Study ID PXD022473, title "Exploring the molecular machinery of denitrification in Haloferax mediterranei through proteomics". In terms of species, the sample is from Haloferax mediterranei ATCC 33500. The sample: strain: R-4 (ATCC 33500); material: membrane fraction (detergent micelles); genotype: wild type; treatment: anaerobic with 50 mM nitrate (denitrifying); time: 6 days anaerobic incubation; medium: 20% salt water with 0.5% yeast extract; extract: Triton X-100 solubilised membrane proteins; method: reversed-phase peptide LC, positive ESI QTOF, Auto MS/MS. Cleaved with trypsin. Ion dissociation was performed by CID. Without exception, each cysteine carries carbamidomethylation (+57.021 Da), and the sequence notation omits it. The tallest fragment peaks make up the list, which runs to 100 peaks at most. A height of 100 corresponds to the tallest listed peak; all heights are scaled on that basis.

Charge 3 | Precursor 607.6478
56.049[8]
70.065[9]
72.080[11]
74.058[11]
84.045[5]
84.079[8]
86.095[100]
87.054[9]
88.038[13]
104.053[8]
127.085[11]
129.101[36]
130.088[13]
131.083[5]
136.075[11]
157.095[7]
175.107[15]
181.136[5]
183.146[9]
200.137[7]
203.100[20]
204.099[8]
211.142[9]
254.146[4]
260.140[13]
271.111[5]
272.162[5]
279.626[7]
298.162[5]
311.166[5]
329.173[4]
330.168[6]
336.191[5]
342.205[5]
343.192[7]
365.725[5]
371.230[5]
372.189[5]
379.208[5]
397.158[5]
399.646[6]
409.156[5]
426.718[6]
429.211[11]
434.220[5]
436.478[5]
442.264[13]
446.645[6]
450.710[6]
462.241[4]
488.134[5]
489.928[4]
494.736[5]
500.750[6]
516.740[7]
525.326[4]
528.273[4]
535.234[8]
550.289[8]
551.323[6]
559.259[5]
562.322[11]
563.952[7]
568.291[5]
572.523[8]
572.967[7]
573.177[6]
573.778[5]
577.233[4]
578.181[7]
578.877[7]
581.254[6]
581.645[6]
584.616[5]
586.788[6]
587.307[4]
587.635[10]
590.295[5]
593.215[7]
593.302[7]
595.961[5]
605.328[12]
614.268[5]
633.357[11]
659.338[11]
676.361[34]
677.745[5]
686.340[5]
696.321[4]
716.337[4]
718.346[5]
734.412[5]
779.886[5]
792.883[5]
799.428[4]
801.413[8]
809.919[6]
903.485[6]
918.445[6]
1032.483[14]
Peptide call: TTMKPLMDNIAK[+43.0058]ETGK
ID confidence: low, 40%
Ions assigned: 86.10: immonium L/I, 129.10: y1-H2O, 676.36: y6, 203.10: b2, 175.11: a2, 1032.48: b9, 130.09: y1-NH3, 88.04: immonium D, 605.33: y5, 659.34: y6-NH3, 70.07: immonium P, 87.05: immonium N, 104.05: immonium M, 84.08: immonium K-NH3, 801.41: y14-NH3^2, 516.74: b9^2, 918.45: b8, 500.75: y9-H2O^2, 809.92: y14^2, 330.17: y6-NH3^2, 903.49: y8, 434.22: y4, 372.19: int. AK[+43.0058]E, 84.05: immonium E-H2O, 462.24: b4, 587.31: y5-H2O